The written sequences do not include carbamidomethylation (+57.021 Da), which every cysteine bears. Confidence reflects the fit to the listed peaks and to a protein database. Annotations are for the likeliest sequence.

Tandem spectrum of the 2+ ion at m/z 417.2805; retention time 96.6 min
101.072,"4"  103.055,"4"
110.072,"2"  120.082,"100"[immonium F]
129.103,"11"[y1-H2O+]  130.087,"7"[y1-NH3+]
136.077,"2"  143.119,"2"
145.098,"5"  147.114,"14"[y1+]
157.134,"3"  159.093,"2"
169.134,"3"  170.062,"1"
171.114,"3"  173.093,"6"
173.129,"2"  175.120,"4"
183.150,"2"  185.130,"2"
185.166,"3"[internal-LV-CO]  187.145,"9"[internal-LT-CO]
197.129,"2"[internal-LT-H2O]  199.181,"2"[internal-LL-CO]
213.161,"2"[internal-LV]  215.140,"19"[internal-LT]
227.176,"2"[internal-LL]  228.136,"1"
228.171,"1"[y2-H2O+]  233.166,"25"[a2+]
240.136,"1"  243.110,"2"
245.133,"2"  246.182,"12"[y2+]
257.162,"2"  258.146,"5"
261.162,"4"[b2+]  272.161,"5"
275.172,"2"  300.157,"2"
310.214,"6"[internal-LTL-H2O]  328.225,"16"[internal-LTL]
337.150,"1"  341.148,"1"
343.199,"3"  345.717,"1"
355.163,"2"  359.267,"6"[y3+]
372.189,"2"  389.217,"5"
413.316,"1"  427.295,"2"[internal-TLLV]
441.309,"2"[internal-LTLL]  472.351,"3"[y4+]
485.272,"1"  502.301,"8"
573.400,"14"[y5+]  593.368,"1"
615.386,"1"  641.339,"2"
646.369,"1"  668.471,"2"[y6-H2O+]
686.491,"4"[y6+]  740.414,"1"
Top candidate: FLTLLVK
P(correct): 99%
Monoisotopic mass: 832.5422 Da
Mass error: +5.1 ppm
Backbone bonds with an ion: 6 of 6
Taxon: Candida albicans
Observed mass: 832.546 Da
Stretches of unproven order: none

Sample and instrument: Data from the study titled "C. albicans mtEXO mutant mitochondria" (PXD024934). Organism of origin: Candida albicans. Sample conditions: material: isolated mitochondria; extract: FASP trypsin digest. The proteins were cleaved with trypsin. Acquisition: HCD on LTQ Orbitrap Elite.